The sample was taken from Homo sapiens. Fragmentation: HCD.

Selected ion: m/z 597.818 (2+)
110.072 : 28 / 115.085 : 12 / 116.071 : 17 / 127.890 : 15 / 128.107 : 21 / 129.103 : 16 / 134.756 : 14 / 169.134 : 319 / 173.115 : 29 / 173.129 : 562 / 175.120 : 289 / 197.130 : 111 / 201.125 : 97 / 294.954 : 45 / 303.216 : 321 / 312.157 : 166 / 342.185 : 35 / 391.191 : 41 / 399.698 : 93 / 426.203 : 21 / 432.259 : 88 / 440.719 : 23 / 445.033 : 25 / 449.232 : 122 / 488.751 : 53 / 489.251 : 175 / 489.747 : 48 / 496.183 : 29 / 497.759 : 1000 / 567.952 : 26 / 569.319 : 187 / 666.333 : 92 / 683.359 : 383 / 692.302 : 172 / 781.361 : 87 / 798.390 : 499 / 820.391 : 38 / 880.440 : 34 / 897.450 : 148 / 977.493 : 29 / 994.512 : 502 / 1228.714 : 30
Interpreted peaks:
  175.120 y1
  303.216 y2
  432.259 y3
  569.319 y4
  683.359 y5
  342.185 y5++
  798.390 y6
  399.698 y6++
  897.450 y7
  449.232 y7++
  994.512 y8
  497.759 y8++
  201.125 b2
  666.333 y5-NH3
  781.361 y6-NH3
  880.440 y7-NH3
  440.719 y7-NH3++
  977.493 y8-NH3
  488.751 y8-H2O++
  489.251 y8-NH3++
  173.129 a2
  169.134 int PV-CO
  197.130 int PV
  312.157 int PVD
  426.203 int PVDN
  496.183 int DNHE
  692.302 int PVDNHE
  110.072 H immonium
Best match: SLPVDNHEKR, near certain, 99%
Modified residues: none
Formula: C50H83N17O17
Calculated mass: 1193.6153 Da
Backbone bonds with an ion: 8 of 9
From protein: Cilia- and flagella-associated protein 47 (CFAP47, Q6ZTR5)
Location: 1614-1623
Species: Homo sapiens
Order not shown by the fragments: S1-L2